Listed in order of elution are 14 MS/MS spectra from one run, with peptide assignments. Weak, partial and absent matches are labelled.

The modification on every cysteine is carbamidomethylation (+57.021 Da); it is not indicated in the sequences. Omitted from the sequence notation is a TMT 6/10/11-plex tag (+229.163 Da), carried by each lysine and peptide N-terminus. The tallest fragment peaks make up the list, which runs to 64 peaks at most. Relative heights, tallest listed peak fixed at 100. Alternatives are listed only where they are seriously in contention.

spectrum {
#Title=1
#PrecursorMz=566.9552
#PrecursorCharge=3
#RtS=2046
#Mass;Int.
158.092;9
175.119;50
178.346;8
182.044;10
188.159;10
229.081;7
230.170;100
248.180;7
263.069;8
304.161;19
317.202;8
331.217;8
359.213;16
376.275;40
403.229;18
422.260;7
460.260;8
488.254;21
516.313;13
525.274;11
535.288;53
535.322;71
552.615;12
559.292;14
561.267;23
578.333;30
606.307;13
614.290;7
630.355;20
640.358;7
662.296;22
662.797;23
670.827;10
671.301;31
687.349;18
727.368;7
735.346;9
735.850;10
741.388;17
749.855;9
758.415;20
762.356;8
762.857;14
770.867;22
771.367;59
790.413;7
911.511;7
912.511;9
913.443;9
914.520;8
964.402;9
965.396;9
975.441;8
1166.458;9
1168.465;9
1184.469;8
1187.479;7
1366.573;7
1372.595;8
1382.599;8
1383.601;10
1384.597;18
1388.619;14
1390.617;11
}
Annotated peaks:
230.170: cleaved tag
331.217: a1
359.213: b1
376.275: y1
460.260: a2
488.254: b2
559.292: b3
578.333: y3
606.307: y9(2+)
670.827: y10(2+)
687.349: b4
913.443: y6
Plausible peptides:
- EEAQVTPDSDK with a sodium ion in place of a proton (+21.982 Da); the site is not settled 0.90

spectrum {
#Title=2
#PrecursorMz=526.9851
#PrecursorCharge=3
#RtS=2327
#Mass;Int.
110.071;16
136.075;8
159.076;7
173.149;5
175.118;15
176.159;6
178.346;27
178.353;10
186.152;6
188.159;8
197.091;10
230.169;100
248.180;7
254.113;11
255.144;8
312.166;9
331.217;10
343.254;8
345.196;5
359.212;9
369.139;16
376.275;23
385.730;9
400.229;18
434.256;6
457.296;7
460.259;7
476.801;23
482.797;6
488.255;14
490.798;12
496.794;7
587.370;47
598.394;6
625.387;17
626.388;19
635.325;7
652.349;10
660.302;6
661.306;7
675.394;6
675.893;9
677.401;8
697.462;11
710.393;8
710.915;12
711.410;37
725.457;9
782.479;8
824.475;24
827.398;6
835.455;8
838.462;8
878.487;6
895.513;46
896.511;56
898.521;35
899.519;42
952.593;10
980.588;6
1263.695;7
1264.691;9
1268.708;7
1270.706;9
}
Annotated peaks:
230.169: cleaved tag
331.217: a1
359.212: b1
376.275: y1
460.259: a2
488.255: b2
496.794: b4(2+)
587.370: y3
635.325: b3
Plausible peptides:
- EEFKPNK 0.55

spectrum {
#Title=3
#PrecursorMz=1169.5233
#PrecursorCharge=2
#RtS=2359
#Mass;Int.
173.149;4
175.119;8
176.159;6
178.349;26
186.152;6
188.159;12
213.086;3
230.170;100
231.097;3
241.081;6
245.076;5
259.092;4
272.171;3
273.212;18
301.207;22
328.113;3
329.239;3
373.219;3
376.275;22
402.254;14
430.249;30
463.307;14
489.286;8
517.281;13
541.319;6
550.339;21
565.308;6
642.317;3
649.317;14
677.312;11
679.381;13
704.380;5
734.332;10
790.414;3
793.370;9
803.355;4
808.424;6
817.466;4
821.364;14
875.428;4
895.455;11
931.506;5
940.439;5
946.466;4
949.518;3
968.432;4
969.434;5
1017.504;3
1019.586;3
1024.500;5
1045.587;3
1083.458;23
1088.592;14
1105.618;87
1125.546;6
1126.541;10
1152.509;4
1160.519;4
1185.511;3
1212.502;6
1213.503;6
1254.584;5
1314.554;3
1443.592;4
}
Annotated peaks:
213.086: int ET-18
230.170: cleaved tag
231.097: int ET
241.081: int EE-18
245.076: int DE
259.092: int EE
273.212: a1
301.207: b1
376.275: y1
402.254: a2
430.249: b2
463.307: y2
489.286: a3
517.281: b3
550.339: y3
649.317: a4
677.312: b4
679.381: y4
734.332: b5
790.414: y5-18
793.370: a6
803.355: b6-18
808.424: y5
821.364: b6
895.455: y6
940.439: a7
968.432: b7
969.434: b7 isotope
1024.500: y7
1083.458: b8
1125.546: y8
1126.541: y8 isotope
1160.519: precursor-17(2+)
1212.502: b9
1213.503: b9 isotope
1254.584: y9
Plausible peptides:
- AESCGSFDETESEESSK picked at isotope +1 0.99
Mods: only the fixed ones; Molecular formula: C89[13C]8H151N21[15N]2O41S

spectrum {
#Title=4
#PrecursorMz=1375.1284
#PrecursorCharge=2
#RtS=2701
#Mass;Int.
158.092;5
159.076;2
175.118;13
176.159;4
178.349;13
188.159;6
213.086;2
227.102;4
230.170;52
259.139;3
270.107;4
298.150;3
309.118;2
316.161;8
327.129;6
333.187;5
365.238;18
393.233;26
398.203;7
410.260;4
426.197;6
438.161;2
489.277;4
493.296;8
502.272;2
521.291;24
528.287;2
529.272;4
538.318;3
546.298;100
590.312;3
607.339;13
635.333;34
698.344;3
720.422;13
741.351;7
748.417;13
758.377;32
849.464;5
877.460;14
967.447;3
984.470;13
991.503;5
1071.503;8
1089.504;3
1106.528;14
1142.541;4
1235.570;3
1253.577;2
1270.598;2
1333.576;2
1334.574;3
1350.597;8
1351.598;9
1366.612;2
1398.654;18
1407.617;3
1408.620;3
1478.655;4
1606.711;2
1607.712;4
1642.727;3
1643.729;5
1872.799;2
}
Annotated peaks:
158.092: y1-17
159.076: int AS
175.118: y1
213.086: int PD
227.102: int PE
230.170: cleaved tag
259.139: y2-17
270.107: int PDG
316.161: y3-17
327.129: int PDGG
333.187: y3
365.238: a1
393.233: b1
426.197: int PDGGV
489.277: y5
493.296: a2
521.291: b2
528.287: y6-18
529.272: y6-17
546.298: y6
607.339: a3
635.333: b3
720.422: a4
741.351: y8-17
748.417: b4
758.377: y8
849.464: a5
877.460: b5
967.447: y10-17
984.470: y10
991.503: b6
1071.503: y11
1089.504: b7-17
1106.528: b7
1142.541: y12
1235.570: b8
1253.577: y13-17
1270.598: y13
1333.576: b9-17
1334.574: b9-17 isotope
1350.597: b9
1351.598: b9 isotope
1398.654: y15
1407.617: b10
1408.620: b10 isotope
1478.655: b11
1606.711: b12
1607.712: b12 isotope
1642.727: y17
1643.729: y17 isotope
Plausible peptides:
- YQNLENDEDGAQASPEPDGGVGTR picked at isotope +1 0.99
Mods: only the fixed ones; Molecular formula: C110[13C]4H175N32[15N]O46

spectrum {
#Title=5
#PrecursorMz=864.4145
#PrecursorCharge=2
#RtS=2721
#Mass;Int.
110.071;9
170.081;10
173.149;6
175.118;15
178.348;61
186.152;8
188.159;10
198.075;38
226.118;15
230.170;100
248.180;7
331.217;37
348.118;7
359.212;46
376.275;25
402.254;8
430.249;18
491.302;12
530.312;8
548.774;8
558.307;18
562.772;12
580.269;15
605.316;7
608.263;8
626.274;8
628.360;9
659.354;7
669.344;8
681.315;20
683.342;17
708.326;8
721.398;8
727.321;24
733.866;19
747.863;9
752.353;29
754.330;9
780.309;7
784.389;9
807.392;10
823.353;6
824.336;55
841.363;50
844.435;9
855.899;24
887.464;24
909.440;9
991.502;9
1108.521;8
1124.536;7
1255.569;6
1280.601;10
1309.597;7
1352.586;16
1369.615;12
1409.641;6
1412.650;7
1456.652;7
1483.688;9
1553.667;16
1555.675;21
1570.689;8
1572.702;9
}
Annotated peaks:
230.170: cleaved tag
331.217: a1
359.212: b1
402.254: a2
430.249: b2
530.312: a3
558.307: b3
608.263: y5-18
626.274: y5
659.354: b4
754.330: y6
823.353: y7-18
824.336: y7-17
841.363: y7
855.899: precursor-17(2+)
887.464: b6
1352.586: y12-17
1369.615: y12
Plausible peptides:
- EAQTLDSQIQETN plus a sodium ion in place of a proton (+21.982 Da), site not determined 0.90

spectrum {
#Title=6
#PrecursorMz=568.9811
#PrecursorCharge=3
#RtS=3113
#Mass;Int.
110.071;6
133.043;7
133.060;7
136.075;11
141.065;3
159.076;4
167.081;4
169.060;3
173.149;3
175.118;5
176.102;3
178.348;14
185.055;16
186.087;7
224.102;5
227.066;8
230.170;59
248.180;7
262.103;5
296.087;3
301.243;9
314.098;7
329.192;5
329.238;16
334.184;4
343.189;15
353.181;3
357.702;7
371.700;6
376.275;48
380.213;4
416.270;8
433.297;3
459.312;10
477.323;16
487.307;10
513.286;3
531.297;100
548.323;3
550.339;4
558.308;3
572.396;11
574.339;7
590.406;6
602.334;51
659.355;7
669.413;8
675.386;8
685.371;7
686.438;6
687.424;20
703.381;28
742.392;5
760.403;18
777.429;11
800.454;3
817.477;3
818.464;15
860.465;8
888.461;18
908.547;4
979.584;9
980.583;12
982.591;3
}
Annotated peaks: nothing assigned
Plausible peptides: not identified

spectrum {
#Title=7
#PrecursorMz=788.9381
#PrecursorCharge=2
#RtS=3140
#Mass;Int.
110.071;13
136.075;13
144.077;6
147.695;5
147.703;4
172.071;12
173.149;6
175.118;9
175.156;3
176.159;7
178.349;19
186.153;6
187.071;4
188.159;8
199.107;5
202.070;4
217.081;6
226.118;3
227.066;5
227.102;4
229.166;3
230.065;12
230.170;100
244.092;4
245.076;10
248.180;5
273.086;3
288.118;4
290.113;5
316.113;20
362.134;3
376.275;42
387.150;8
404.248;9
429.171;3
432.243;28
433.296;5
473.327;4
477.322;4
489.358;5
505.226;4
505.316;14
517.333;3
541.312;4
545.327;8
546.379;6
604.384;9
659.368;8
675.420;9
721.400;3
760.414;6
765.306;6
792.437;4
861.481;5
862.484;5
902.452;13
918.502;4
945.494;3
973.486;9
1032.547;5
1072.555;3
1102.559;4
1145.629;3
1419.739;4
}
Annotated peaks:
230.170: cleaved tag
376.275: y1
404.248: a1
429.171: int NENA
432.243: b1
505.316: y2
517.333: a2
545.327: b2
604.384: y3
659.368: b3
675.420: y4
902.452: b5
918.502: y6
945.494: a6
973.486: b6
1032.547: y7
1072.555: b7
1145.629: y8
Plausible peptides:
- W(ox)LNENAVEK 0.90
Mods: oxidation on W1; Molecular formula: C65[13C]8H115N15[15N]2O21

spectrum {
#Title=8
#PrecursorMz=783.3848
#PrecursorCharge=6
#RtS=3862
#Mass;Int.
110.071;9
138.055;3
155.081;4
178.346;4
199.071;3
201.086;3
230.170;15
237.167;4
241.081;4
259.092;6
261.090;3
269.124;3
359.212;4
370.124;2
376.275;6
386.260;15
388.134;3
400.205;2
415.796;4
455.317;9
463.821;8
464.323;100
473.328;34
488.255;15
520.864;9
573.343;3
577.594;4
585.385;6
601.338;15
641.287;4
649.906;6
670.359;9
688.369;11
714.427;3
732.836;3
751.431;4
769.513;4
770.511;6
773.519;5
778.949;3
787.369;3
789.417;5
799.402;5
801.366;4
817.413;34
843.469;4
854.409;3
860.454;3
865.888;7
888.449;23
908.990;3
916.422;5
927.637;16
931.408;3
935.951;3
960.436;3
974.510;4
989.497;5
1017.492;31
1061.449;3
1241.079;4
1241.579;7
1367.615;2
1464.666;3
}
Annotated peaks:
110.071: immonium H
155.081: int PG
201.086: int EA
230.170: cleaved tag
237.167: y2(2+)
241.081: int EE-18
259.092: int EE
261.090: int EM
269.124: int PGGG
359.212: b1
370.124: int EEE-18
376.275: y1
388.134: int EEE
415.796: y3(2+)
455.317: y2-18
464.323: y4(2+)
473.328: y2
488.255: b2
520.864: y5(2+)
573.343: a3
585.385: y6(2+)
601.338: b3
649.906: y7(2+)
670.359: b4-18
688.369: b4
714.427: y8(2+)
778.949: y9(2+)
789.417: a5
799.402: b5-18
817.413: b5
843.469: y10(2+)
860.454: a6
888.449: b6
908.990: y11(2+)
916.422: b25(3+)
927.637: y4
935.951: b17(2+)
974.510: y12(2+)
989.497: a7
1017.492: b7
1241.079: b23(2+)
1241.579: b23(2+) isotope
Plausible peptides:
- EEISEAEPGGGSLGDGRPPEESAHEMMEEEEEIPKPK picked at isotope +1 0.99
Mods: only the fixed ones; Molecular formula: C190[13C]12H320N47[15N]3O73S2

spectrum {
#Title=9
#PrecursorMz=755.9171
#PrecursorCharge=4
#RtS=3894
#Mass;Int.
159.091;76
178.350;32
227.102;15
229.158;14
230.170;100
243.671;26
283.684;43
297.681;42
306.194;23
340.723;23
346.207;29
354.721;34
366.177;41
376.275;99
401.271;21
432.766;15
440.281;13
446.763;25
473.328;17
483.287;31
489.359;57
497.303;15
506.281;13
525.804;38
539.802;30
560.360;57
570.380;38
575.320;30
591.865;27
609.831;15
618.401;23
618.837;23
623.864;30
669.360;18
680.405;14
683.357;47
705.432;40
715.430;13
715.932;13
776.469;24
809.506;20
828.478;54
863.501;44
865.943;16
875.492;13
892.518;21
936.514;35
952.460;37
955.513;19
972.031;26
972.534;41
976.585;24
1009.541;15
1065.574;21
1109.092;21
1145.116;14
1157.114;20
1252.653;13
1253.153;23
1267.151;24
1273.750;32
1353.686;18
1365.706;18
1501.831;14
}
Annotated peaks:
159.091: immonium W
227.102: int EP
229.158: b2(2+)
230.170: cleaved tag
297.681: b4-17(2+)
306.194: b4(2+)
346.207: b5-17(2+)
354.721: b5(2+)
376.275: y1
440.281: b2-17
446.763: b7(2+)
489.359: y2
497.303: b3-17
539.802: b8(2+)
575.320: b9(2+)
609.831: b10-18(2+)
618.401: y3
618.837: b10(2+)
683.357: b11(2+)
705.432: y4
715.430: y11(2+)
715.932: y11(2+) isotope
776.469: y5
828.478: y13(2+)
863.501: y6
865.943: b14-17(2+)
875.492: b7-17
892.518: b7
936.514: y15(2+)
972.031: y16(2+)
972.534: y16(2+) isotope
976.585: y7
1157.114: y19(2+)
1273.750: y10
1365.706: b11
Plausible peptides:
- GR(me)GPPPSWASEPERPSILSASELK 0.90
Mods: methylation on R2; Molecular formula: C129[13C]8H220N34[15N]2O40

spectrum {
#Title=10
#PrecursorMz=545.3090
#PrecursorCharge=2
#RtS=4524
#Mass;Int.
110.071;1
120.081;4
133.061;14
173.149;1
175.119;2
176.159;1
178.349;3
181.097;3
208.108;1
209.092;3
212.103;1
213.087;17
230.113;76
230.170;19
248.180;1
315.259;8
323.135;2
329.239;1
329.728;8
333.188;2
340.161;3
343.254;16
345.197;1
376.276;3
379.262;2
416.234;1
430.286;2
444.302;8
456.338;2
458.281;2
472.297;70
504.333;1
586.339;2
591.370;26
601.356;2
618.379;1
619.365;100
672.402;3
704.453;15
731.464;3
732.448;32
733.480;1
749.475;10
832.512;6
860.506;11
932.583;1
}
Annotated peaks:
120.081: immonium F
133.061: y1
212.103: y2-18
213.087: y2-17
230.113: y2
230.170: cleaved tag
315.259: a1
340.161: y3-18
343.254: b1
444.302: a2
472.297: b2
591.370: a3
601.356: b3-18
619.365: b3
704.453: a4
732.448: b4
832.512: a5
860.506: b5
Plausible peptides:
- LEFIQPN 0.99
Mods: only the fixed ones; Molecular formula: C48[13C]4H81N10[15N]O14

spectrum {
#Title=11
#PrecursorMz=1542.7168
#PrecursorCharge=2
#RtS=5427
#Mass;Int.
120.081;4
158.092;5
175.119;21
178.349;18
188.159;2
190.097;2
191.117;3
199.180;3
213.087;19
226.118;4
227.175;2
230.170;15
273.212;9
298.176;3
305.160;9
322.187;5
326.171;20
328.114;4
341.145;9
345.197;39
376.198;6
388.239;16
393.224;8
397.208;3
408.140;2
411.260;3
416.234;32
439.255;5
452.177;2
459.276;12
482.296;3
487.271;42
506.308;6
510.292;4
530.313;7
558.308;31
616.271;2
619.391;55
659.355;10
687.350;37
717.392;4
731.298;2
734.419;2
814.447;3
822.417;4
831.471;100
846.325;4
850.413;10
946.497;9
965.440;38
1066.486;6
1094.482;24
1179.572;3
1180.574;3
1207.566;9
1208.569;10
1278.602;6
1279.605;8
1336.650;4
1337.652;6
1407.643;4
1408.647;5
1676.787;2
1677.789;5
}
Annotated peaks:
120.081: immonium F
158.092: y1-17
175.119: y1
199.180: int II-28
213.087: int DP
226.118: int PQ
227.175: int II
230.170: cleaved tag
305.160: y2-17
322.187: y2
326.171: int PDI
328.114: int DDP
341.145: int PQD
345.197: b1
376.198: y3-17
388.239: a2
393.224: y3
408.140: int EYD
416.234: b2
439.255: int PDII
459.276: a3
487.271: b3
506.308: y4
510.292: int PDIIA
530.313: a4
558.308: b4
616.271: int PQDFQ
619.391: y5
659.355: a5
687.350: b5
717.392: y6-17
731.298: int PQDFQD
734.419: y6
814.447: y7-17
822.417: a6
831.471: y7
850.413: b6
946.497: y8
965.440: b7
1066.486: a8
1094.482: b8
1179.572: a9
1180.574: a9 isotope
1207.566: b9
1208.569: b9 isotope
1278.602: b10
1279.605: b10 isotope
1336.650: y11
1337.652: y11 isotope
1407.643: b11
1408.647: b11 isotope
1676.787: y14
1677.789: y14 isotope
Plausible peptides:
- DAAAEYDELAEPQDFQDDPDIIAFR picked at isotope +1 0.98
Mods: only the fixed ones; Molecular formula: C133[13C]4H200N31[15N]O49

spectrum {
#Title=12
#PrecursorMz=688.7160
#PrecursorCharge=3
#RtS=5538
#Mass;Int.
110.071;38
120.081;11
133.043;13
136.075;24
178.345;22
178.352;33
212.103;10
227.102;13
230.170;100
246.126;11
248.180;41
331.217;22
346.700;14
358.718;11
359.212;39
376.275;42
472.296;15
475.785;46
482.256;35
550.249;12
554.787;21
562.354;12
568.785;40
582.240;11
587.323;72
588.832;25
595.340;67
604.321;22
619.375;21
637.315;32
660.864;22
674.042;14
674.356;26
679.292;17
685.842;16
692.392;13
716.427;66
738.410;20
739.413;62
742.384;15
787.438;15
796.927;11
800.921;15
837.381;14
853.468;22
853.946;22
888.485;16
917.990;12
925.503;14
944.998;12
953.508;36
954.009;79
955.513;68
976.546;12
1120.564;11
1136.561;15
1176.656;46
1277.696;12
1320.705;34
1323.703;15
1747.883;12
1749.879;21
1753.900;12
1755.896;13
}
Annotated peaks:
230.170: cleaved tag
331.217: a1
358.718: y4(2+)
359.212: b1
376.275: y1
472.296: b2
562.354: y2
587.323: b3
588.832: y8(2+)
619.375: y3
674.356: b4
716.427: y4
739.413: y11(2+)
787.438: b5
796.927: y12(2+)
853.468: y13(2+)
888.485: b6
1136.561: b8
1176.656: y8
1277.696: y9
Plausible peptides:
- ELDSITPEVLPGWK and a sodium ion in place of a proton (+21.982 Da), position not fixed by the fragments 0.90

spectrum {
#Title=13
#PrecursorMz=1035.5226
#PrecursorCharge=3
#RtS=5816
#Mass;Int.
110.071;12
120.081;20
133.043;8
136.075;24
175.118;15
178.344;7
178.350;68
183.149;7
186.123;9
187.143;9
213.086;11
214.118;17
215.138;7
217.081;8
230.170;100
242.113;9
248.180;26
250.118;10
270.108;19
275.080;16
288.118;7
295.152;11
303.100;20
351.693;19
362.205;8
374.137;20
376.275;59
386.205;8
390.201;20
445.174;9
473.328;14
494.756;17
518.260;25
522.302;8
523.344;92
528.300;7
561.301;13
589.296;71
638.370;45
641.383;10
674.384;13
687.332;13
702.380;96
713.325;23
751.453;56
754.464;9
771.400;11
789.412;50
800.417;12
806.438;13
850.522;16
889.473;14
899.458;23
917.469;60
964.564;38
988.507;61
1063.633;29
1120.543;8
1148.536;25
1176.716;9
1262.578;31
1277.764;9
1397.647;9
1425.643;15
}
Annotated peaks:
120.081: immonium F
133.043: immonium C(cam)
136.075: immonium Y
186.123: int VN-28
187.143: int TI-28
214.118: int VN
215.138: int TI
217.081: int SE
230.170: cleaved tag
270.108: int GET-18
275.080: int CN
288.118: int GET
362.205: a1
376.275: y1
390.201: b1
518.260: b2
523.344: y2
561.301: a3
589.296: b3
638.370: y3
674.384: a4
702.380: b4
751.453: y4
771.400: b5-18
789.412: b5
850.522: y5
889.473: a6
899.458: b6-18
917.469: b6
964.564: y6
988.507: b7
1063.633: y7
1120.543: a8
1148.536: b8
1176.716: y8
1262.578: b9
1277.764: y9
1397.647: a10
1425.643: b10
Plausible peptides:
- CQALSQACNYSEGETIVNVLDFK 0.99
Mods: only the fixed ones; Molecular formula: C128[13C]8H216N32[15N]2O44S2

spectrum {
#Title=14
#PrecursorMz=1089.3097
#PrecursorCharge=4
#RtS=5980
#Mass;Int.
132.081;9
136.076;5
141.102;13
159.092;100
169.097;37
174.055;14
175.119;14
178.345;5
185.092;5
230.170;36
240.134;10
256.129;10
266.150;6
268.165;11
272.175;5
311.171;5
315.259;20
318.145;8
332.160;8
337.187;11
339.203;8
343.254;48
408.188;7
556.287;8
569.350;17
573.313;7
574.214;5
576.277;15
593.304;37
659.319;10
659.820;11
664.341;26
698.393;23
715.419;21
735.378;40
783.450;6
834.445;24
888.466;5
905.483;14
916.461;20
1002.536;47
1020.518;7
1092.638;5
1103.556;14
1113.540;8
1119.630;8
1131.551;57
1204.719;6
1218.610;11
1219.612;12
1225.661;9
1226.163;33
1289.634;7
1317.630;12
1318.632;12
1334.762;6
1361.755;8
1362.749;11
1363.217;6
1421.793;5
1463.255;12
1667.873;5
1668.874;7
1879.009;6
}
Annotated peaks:
136.076: immonium Y
141.102: int PA-28
159.092: immonium W
169.097: int PA
175.119: y1
185.092: int SP
230.170: cleaved tag
240.134: int PAA
256.129: int SPA
266.150: int PPA
268.165: int PAV
311.171: int AAPA
315.259: a1
318.145: int PGY
332.160: int PAY
337.187: int PPAA
339.203: int PAVA
343.254: b1
408.188: y3-17
569.350: b3
573.313: int PGYVR
574.214: int PEEW(diox)
576.277: y5-17
593.304: y5
664.341: y6
698.393: b4
735.378: y7
834.445: y8
888.466: a5
905.483: y9
916.461: b5
1002.536: y10
1103.556: a7
1113.540: b7-18
1131.551: b7
1218.610: y12
1219.612: y34(3+)
1225.661: y24(2+)
1289.634: a8
1317.630: b8
1318.632: b8 isotope
1667.873: y17
1668.874: y17 isotope
Plausible peptides:
- LPEEW(diox)SQWLGGSSWPGYVRPLPPAAIESPAVAAPAYSR 0.40

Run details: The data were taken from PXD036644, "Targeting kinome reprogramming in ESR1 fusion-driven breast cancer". Species listed for the study: Homo sapiens and Mus musculus. The study profiles proteome, phosphoproteome and enriched kinome of estrogen receptor-positive breast cancer patient-derived xenograft tumors, including ESR1 fusion-driven models, to find kinase reprogramming that could be targeted. Tumors were compared in multiplexed TMT experiments with deep fractionation and by targeted kinobead assays. Conditions of this sample: material: patient-derived xenograft tumor; clinical group: ER-positive breast cancer; fraction: 04. For digestion, trypsin was used. Which instrument and fragmentation? LTQ Orbitrap and HCD.